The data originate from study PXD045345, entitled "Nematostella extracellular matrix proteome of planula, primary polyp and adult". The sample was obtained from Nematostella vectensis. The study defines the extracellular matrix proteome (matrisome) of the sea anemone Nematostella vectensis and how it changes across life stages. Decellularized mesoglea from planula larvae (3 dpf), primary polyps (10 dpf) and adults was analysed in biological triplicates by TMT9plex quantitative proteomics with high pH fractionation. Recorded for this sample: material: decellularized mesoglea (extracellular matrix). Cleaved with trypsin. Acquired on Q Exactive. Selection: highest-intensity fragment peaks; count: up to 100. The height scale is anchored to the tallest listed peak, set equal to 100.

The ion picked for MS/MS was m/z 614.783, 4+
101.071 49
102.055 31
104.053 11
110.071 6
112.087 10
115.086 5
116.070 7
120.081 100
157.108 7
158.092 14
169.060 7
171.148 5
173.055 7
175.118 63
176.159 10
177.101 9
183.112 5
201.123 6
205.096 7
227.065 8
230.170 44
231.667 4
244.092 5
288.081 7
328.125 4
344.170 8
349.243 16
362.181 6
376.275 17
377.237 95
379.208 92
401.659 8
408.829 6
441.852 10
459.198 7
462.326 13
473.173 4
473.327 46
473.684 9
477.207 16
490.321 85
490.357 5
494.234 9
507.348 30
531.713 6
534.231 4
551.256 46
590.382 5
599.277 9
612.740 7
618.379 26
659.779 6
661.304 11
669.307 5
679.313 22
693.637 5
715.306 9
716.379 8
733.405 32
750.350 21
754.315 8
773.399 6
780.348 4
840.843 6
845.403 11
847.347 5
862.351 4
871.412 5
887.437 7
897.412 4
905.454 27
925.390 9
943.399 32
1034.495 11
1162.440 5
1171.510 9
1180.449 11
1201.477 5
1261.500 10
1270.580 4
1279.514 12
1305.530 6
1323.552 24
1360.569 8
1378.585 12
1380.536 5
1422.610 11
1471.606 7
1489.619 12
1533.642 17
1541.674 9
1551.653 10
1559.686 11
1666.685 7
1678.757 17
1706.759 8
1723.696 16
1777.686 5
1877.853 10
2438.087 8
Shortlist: unidentified